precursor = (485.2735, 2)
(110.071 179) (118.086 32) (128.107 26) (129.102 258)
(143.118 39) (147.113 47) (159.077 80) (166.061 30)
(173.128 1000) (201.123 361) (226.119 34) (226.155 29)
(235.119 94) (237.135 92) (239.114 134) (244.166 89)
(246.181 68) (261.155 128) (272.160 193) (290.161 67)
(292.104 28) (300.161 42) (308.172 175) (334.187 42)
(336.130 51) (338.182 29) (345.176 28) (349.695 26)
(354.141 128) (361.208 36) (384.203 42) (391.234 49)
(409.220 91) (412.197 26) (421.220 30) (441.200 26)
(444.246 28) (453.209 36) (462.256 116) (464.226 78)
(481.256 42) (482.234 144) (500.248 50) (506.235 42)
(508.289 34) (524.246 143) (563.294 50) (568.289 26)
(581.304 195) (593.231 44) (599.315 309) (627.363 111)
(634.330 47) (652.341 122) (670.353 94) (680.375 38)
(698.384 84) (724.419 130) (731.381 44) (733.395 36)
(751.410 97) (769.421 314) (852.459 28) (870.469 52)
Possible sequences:
- SLAVHTDKV, 0.99
Theoretical neutral mass: 968.5291 Da
Precursor mass error: +3.5 ppm
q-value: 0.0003
Source protein: Periodic tryptophan protein 1 homolog (PWP1, Q13610)
Observed mass: 968.532 Da
Residues whose order the peaks leave open: S1-L2
What each peak is:
mz,ion
110.07,immonium H
118.09,y1+
173.13,a2+
201.12,b2+
237.14,internal VH
239.11,internal HT
244.17,a3+
246.18,y2+
272.16,b3+
300.16,y5++
308.17,internal AVH
336.13,internal HTD-H2O
338.18,internal VHT
345.18,internal TDK
349.70,y6++
354.14,internal HTD
361.21,y3+
409.22,internal AVHT
444.25,y4-H2O+
453.21,internal VHTD
462.26,y4+
482.23,internal HTDK
508.29,b5+
581.30,y5-H2O+
599.32,y5+
680.38,y6-H2O+
698.38,y6+
751.41,y7-H2O+
769.42,y7+
852.46,b8+

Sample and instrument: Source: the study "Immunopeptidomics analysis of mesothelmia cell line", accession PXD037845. Species of origin: Homo sapiens. Undigested sample; no protease applied. Instrument: Orbitrap Fusion.